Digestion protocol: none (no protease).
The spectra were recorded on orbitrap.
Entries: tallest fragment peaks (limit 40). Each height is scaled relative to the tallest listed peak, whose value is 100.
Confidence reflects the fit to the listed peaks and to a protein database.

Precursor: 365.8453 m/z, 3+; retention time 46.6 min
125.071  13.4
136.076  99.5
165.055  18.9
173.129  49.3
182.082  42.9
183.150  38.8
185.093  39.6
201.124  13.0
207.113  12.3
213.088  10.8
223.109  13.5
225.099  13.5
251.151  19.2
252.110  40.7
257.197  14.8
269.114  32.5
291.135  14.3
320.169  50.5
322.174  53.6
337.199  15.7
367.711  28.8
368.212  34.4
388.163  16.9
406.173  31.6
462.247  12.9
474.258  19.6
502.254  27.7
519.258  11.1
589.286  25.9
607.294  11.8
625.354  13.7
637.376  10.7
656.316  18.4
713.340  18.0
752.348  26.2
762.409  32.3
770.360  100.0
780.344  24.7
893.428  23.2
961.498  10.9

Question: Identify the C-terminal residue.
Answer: Tyrosine (Y).

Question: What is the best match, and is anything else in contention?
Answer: DPIGGHIHSY [secure, 99%]

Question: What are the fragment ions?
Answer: 770.360 [y7]; 136.076 [imm Y]; 182.082 [y1]; 252.110 [internal GGH]; 185.093 [a2]; 269.114 [y2]; 406.173 [y3]; 752.348 [y7-H2O]; 251.151 [internal HI]; 656.316 [y5]; 713.340 [y6]; 388.163 [y3-H2O]; 225.099 [internal HS]; 462.247 [internal PIGGH]; 519.258 [y4]; 213.088 [b2]

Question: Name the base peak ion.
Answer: m/z 770.360 is labelled y7, which refers to the last 7 residues (GGHIHSY), charge 1+.